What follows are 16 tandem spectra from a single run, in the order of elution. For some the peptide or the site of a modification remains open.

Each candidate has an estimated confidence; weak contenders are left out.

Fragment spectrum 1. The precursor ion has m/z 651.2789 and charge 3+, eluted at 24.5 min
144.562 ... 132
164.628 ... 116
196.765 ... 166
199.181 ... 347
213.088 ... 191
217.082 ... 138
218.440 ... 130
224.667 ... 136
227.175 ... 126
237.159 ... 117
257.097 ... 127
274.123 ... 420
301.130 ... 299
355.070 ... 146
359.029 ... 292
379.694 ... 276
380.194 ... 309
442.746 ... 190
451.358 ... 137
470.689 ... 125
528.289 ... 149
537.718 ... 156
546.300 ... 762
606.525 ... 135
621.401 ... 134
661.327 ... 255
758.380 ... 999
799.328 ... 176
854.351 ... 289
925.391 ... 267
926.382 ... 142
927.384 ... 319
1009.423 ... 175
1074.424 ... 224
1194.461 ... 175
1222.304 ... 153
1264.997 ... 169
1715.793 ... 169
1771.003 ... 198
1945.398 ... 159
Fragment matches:
274.12,b_2
379.69,y_6²⁺
528.29,y_4-H2O
546.30,y_4
661.33,y_5
758.38,y_6
1194.46,b_10
Sequences that fit:
1. IC(+57.02)YHMGSETDPDQRDK (confidence 90%)

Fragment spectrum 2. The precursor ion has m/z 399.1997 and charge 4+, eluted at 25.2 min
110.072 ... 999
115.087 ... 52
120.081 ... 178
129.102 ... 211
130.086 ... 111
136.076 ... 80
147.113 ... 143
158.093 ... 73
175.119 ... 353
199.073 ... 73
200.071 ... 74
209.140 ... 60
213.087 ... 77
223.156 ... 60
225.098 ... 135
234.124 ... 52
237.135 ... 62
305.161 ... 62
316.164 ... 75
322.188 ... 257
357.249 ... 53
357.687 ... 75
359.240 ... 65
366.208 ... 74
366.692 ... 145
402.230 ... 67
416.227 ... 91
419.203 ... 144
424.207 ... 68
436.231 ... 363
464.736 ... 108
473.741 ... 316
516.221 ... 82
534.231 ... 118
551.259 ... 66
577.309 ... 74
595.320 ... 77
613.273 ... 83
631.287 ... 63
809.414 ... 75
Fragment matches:
110.07,H immonium
120.08,F immonium
158.09,y_1-NH3
175.12,y_1
209.14,int. HV-CO
213.09,int. DP
225.10,b_2
237.14,int. HV
305.16,y_2-NH3
316.16,b_8³⁺
322.19,y_2
357.69,b_6-H2O²⁺
366.69,b_6²⁺
416.23,b_7²⁺
419.20,y_3-NH3
436.23,y_3
464.74,b_8-H2O²⁺
473.74,b_8²⁺
534.23,y_4-NH3
551.26,y_4
577.31,b_5-H2O
595.32,b_5
631.29,y_5-NH3
Sequences that fit:
1. HSEKIHVDPDNFR (confidence 65%)
2. HSEKLHVDPDNFR (confidence 35%)
The sequence fits with Ile and with Leu.

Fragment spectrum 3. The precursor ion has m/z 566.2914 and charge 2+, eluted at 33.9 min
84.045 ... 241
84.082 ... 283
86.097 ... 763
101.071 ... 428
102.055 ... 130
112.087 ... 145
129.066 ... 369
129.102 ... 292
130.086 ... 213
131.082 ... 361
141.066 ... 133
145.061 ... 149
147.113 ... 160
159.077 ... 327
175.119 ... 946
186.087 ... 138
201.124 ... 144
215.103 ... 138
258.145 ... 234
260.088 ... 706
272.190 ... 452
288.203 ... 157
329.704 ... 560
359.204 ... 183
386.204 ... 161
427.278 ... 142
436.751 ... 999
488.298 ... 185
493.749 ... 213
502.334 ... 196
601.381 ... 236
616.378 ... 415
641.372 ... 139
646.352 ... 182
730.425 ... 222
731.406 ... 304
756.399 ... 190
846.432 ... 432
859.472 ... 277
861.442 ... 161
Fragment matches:
86.10,L/I immonium
112.09,R-NH3 immonium
145.06,b_2
175.12,y_1
260.09,b_3
329.70,y_5²⁺
427.28,y_3-NH3
436.75,y_7²⁺
641.37,y_5-NH3
756.40,y_6-NH3
Sequences that fit:
1. SGDVDDVLRR (confidence 90%)
Probable second peptide in the scan: GAGTDDNTLIR (2+), giving b_2 129.07, b_3 186.09, y_2 288.20, y_4 502.33, y_5 616.38, y_6 731.41, y_7 846.43

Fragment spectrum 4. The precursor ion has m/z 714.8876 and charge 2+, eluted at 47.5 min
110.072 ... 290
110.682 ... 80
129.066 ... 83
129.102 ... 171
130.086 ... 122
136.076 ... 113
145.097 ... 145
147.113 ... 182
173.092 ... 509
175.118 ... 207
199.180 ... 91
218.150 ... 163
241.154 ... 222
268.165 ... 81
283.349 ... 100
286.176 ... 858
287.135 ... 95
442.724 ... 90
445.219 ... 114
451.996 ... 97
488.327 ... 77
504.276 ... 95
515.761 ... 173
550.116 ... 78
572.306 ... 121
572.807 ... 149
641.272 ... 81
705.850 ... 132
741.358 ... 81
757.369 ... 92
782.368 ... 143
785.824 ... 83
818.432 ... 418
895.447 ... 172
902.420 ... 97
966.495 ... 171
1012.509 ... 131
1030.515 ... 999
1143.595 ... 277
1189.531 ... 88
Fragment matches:
129.10,y_1-H2O
130.09,y_1-NH3
145.10,a_2
147.11,y_1
173.09,b_2
218.15,y_2
268.17,b_3-H2O
286.18,b_3
515.76,y_9²⁺
572.31,y_10²⁺
572.81,y_10²⁺ M+1
818.43,y_7
1012.51,y_9-H2O
1030.52,y_9
1143.60,y_10
Sequences that fit:
1. TAILPDSRLDEAK (confidence 99%)

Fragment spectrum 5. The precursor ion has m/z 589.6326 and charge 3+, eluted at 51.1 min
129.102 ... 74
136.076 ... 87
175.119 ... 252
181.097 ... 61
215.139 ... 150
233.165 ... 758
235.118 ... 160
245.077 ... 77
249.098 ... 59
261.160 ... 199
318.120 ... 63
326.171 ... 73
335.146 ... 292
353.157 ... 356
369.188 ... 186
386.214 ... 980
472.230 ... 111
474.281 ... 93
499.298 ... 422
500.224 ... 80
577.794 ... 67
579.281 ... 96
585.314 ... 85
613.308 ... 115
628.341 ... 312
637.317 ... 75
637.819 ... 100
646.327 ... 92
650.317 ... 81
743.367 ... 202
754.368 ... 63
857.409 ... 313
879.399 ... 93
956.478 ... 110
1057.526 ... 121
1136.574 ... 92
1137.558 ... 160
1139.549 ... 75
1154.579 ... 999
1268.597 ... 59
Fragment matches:
175.12,y_1
233.17,a_2
235.12,int. HP
245.08,int. DE
261.16,b_2
335.15,int. SQH-H2O
353.16,int. SQH
369.19,y_3-NH3
386.21,y_3
499.30,y_4
500.22,int. FSQH
577.79,y_10²⁺
585.31,a_5
613.31,b_5
628.34,y_5
637.32,y_11-H2O²⁺
637.82,y_11-H2O²⁺ M+1
646.33,y_11²⁺
743.37,y_6
857.41,y_7
956.48,y_8
1057.53,y_9
1136.57,y_10-H2O
1137.56,y_10-NH3
1139.55,b_10
1154.58,y_10
1268.60,b_11
Sequences that fit:
1. LFSQHPTVNDELPNR (confidence 99%)

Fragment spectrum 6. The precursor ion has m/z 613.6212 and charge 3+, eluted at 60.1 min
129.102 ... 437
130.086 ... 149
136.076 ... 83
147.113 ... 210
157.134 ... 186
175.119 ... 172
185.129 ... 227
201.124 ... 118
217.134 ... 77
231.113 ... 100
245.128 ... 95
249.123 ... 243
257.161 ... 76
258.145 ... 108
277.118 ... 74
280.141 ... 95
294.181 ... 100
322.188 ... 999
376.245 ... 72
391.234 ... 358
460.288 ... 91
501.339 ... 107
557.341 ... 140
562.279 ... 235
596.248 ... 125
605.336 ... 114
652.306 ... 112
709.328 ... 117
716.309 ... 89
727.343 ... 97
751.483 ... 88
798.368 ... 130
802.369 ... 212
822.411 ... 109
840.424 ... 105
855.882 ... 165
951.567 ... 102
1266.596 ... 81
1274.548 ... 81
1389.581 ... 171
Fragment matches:
175.12,y_1
322.19,y_2
562.28,y_10²⁺
652.31,y_6
716.31,b_6
798.37,y_14²⁺
855.88,y_15²⁺
Sequences that fit:
1. KDLEDDIRSDTGGDFR (confidence 90%)

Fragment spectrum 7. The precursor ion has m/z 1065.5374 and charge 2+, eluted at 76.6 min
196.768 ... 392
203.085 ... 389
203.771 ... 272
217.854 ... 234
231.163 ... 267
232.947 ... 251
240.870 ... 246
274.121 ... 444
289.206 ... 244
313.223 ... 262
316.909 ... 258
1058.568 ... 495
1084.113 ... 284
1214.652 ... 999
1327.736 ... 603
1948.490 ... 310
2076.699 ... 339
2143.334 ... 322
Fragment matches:
203.09,b_2
274.12,b_3
1058.57,y_10
1214.65,y_12
1327.74,y_13
Sequences that fit:
1. AMAAQSDQIGVIEGLHGAAYK (confidence 90%)

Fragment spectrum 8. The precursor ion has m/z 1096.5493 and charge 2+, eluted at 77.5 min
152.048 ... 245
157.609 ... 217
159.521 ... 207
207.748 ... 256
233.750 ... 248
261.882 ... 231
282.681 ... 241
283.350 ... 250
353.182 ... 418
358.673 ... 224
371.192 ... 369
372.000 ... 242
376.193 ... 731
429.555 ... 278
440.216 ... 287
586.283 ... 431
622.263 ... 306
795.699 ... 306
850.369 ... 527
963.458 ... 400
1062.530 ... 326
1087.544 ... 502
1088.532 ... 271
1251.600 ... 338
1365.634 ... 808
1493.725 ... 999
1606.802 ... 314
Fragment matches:
586.28,y_5
1087.54,p-H2O²⁺
1493.73,b_13
1606.80,b_14
Sequences that fit:
1. VDFEGFLPM(+15.99)LQSIINNPNK (confidence 40%)

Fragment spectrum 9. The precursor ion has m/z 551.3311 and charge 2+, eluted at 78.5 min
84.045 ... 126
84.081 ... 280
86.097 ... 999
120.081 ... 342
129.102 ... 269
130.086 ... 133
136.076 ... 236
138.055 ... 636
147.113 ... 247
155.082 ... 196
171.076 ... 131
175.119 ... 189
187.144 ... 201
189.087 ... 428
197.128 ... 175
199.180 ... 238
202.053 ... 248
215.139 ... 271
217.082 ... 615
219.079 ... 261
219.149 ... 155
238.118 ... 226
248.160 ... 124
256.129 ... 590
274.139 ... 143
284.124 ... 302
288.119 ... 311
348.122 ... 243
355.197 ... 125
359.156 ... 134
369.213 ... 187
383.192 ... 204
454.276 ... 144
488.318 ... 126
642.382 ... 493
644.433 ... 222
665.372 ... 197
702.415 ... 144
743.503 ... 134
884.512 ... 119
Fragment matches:
84.05,E-H2O immonium
84.08,K-NH3 immonium
86.10,L/I immonium
129.10,y_1-H2O
130.09,y_1-NH3
147.11,y_1
189.09,a_2
217.08,b_2
248.16,y_2
288.12,b_3
359.16,b_4
644.43,y_6
743.50,y_7
Sequences that fit:
1. SEAAVAVLLTK (confidence 99%)

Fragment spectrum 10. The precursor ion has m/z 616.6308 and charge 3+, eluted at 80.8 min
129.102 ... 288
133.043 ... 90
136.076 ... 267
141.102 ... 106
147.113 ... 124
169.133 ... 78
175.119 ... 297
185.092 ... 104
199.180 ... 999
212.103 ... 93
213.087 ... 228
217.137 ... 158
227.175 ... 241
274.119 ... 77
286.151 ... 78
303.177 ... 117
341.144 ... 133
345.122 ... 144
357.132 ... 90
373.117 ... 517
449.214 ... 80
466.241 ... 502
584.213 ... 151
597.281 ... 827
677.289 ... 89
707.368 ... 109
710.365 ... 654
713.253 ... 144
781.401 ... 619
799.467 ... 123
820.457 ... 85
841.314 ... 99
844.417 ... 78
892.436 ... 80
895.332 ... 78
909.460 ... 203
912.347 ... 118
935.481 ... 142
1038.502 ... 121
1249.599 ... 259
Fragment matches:
133.04,C(cam) immonium
136.08,Y immonium
175.12,y_1
185.09,int. PD-CO
199.18,a_2
212.10,int. PN
213.09,int. PD
227.18,b_2
286.15,y_2-NH3
303.18,y_2
341.14,int. PNE
373.12,int. PDC(+57.02)
449.21,y_3-NH3
466.24,y_3
584.21,int. PDC(+57.02)PN
597.28,y_4
710.37,y_5
713.25,int. PDC(+57.02)PNE
781.40,y_6
892.44,y_7-NH3
909.46,y_7
1038.50,y_8
1249.60,y_10
Sequences that fit:
1. LIPDC(+57.02)PNEQALMYQR (confidence 99%)

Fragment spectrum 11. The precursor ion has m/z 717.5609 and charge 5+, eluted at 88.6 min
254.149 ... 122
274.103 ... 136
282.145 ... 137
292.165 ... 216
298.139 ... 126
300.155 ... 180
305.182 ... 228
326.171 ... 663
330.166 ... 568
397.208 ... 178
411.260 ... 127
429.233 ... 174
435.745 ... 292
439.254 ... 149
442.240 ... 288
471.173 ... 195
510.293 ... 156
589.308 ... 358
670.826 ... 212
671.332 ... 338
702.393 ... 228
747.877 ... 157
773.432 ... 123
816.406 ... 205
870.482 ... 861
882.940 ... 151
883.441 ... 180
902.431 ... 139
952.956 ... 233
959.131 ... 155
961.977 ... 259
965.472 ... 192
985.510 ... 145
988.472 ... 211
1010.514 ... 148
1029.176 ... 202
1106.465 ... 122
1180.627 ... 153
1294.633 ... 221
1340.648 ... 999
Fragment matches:
274.10,int. TGD
282.15,int. EVA-H2O
292.17,int. YK
300.16,int. EVA
305.18,y_3
326.17,int. PID
330.17,b_3
397.21,int. EVAP
429.23,b_4
435.75,y_8²⁺
439.25,int. PIDI
442.24,y_4
471.17,int. PEED
510.29,int. PIDIA
589.31,y_5
670.83,y_12²⁺
671.33,y_12²⁺ M+1
702.39,y_6
773.43,y_7
816.41,y_14²⁺
870.48,y_8
902.43,y_16²⁺
952.96,y_17²⁺
985.51,y_9
988.47,y_18²⁺
1340.65,y_12
Sequences that fit:
1. TVEVAPIDIANKEEVATGDYKPEEDPALFHSAK (confidence 90%)

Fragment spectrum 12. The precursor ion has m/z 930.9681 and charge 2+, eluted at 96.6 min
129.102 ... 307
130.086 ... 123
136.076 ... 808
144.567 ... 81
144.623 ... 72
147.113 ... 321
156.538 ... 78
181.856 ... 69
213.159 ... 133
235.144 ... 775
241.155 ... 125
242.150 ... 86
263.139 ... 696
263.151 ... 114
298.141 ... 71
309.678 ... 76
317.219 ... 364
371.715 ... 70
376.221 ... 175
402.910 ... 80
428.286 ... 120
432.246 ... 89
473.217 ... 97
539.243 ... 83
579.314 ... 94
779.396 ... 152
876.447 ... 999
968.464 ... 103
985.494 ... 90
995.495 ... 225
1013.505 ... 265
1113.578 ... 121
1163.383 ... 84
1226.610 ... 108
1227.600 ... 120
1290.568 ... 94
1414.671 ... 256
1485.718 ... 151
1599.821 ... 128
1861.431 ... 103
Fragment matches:
129.10,y_1-H2O
130.09,y_1-NH3
136.08,Y immonium
147.11,y_1
213.16,int. VL
235.14,a_2
242.15,int. LAG
263.14,b_2
298.14,int. PAE
317.22,y_3
376.22,b_3
432.25,y_4
579.31,y_5
779.40,y_7
876.45,y_8
968.46,b_9-NH3
985.49,b_9
995.50,y_9-H2O
1013.51,y_9
1226.61,y_11
1414.67,y_13
1485.72,y_14
Sequences that fit:
1. YVLAGMNVHPAEFDGLK (confidence 99%)

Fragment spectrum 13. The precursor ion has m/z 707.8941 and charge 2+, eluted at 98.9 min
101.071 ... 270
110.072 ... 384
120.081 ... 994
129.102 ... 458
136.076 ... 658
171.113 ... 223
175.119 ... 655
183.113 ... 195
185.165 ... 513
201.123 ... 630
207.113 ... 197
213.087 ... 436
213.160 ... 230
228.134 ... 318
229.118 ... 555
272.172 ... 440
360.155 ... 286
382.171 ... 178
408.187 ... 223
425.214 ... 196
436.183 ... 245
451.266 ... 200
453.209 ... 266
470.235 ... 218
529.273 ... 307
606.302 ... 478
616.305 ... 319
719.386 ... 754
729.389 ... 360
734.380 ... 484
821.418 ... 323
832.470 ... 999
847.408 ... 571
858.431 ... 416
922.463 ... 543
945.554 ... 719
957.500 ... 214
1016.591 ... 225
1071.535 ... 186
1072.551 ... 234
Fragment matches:
171.11,b_2
175.12,y_1
382.17,b_4-NH3
453.21,b_5-NH3
470.24,b_5
606.30,y_5
719.39,y_6
832.47,y_7
945.55,y_8
1016.59,y_9
Sequences that fit:
1. LGNNALLLNSVMR (confidence 99%)
Probable second peptide in the scan: DLLNVELSPGAER (2+), giving b_2 229.12, y_5 529.27, y_6 616.31, y_7 729.39, y_8 858.43, y_9 957.50, y_10 1071.54

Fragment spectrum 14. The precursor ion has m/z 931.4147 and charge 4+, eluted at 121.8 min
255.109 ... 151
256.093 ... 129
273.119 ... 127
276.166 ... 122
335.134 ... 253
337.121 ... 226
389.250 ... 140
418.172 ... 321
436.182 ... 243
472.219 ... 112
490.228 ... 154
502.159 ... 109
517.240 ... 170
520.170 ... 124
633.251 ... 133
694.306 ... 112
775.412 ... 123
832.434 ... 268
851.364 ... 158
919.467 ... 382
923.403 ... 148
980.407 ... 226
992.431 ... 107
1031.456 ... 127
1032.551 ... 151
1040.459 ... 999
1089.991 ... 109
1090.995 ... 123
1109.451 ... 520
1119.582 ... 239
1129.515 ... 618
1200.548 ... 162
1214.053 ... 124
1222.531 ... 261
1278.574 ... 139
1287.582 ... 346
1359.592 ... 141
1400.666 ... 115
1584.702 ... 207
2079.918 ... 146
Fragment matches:
255.11,int. GNT-H2O
273.12,int. GNT
335.13,b_3
418.17,b_4-H2O
436.18,b_4
517.24,b_5-H2O
633.25,b_6-NH3
851.36,y_6
923.40,y_15²⁺
980.41,y_7
1031.46,y_17-H2O²⁺
1040.46,y_17²⁺
1089.99,y_18²⁺
1109.45,y_8
1214.05,y_20²⁺
1222.53,y_9
1278.57,y_21²⁺
1359.59,y_10
1584.70,y_12
2079.92,y_17
Sequences that fit:
1. YGNTVDMDSALETFVPHSSSPQHIEEC(+57.02)C(+57.02)GWLR (confidence 90%)

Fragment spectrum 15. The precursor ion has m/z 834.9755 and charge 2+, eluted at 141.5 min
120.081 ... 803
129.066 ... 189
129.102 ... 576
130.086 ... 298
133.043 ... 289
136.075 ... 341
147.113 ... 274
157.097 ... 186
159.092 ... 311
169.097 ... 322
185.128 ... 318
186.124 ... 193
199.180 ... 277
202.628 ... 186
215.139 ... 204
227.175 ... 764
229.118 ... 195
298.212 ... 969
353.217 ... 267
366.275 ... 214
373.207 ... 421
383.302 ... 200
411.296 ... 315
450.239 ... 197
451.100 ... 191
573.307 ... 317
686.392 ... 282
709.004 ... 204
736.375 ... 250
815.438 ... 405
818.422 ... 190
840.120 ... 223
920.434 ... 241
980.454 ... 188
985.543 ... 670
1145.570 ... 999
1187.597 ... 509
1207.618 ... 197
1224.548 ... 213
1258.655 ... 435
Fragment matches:
133.04,C(cam) immonium
199.18,a_2
227.18,b_2
298.21,b_3
383.30,a_4
411.30,b_4
573.31,y_5
686.39,y_6
815.44,y_7
985.54,y_9
1145.57,y_10
1258.66,y_11
Sequences that fit:
1. LLALLC(+57.02)GLELNGNLR (confidence 99%)

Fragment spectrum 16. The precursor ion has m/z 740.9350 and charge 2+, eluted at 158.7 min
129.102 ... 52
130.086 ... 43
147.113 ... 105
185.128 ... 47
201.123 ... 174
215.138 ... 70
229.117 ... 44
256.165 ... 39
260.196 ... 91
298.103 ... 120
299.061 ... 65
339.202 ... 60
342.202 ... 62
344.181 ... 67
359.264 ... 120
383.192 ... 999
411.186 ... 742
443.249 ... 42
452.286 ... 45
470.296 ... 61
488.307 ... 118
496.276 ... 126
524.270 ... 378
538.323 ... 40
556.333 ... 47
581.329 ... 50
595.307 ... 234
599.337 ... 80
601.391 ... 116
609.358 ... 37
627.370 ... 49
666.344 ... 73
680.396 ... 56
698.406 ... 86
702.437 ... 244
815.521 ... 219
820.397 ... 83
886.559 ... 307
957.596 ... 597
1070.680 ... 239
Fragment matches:
129.10,y_1-H2O
130.09,y_1-NH3
147.11,y_1
185.13,int. IA
201.12,int. DI-CO
215.14,int. LT
229.12,int. DI
256.17,int. IAA
260.20,y_2
298.10,b_3
342.20,int. DII
344.18,int. TLE
359.26,y_3
383.19,a_4
411.19,b_4
443.25,int. TLEV
470.30,y_4-H2O
488.31,y_4
496.28,a_5
524.27,b_5
595.31,b_6
601.39,y_5
666.34,b_7
702.44,y_6
815.52,y_7
886.56,y_8
957.60,y_9
1070.68,y_10
Sequences that fit:
1. (-17.03)-QADIIAALTLEVLK (confidence 99%)

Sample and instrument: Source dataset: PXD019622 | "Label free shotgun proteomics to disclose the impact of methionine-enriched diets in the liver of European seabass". Biological source: Dicentrarchus labrax. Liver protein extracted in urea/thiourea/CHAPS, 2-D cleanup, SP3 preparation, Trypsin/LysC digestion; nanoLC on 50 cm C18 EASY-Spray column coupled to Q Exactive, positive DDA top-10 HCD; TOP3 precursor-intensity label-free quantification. Digest: trypsin. Analysis was carried out on Q Exactive.